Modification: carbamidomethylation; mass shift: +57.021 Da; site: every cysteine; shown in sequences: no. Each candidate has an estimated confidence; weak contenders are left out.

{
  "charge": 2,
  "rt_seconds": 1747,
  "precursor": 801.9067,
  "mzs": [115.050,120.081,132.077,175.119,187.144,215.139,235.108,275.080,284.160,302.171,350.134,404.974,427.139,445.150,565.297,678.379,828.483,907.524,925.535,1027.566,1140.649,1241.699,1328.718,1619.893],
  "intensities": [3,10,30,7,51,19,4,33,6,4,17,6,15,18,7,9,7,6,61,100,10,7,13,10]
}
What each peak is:
175.119: y1
1027.566: y9
1140.649: y10
1241.699: y11
1328.718: y12
275.080: b2
445.150: b4-18
187.144: internal TL-28
215.139: internal TL
284.160: internal STL-18
302.171: internal STL
Best candidate: NCSTLPALNLASWR (90%)
Chemical formula: C69H111N21O21S
Calculated mass: 1601.7984 Da
Matched intensity: 59%
Bond coverage: 5 of 13
Protein match: Myeloperoxidase (MPO, P05164)
Order taken from the database: N1-C2, P6-W13

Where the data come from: The sample under study is from Homo sapiens. Quantitative label-free proteomics of neutrophil extracellular trap (NET) proteins released by ultra-pure neutrophils stimulated with PMA (NOX2-dependent) or the calcium ionophore A23187 (NOX2-independent) for 4 h. These runs hold NETs from three healthy donors, each stimulated with both agonists; the wider study also compares rheumatoid arthritis and lupus neutrophils. The sample: material: neutrophil extracellular trap proteins (nuclease-released); treatment: PMA (phorbol 12-myristate 13-acetate); dose: 50 nM; time: 4 h stimulation; medium: RPMI 1640 with 2% human AB serum. The peptides result from digestion with trypsin. Instrument for these spectra: Q Exactive.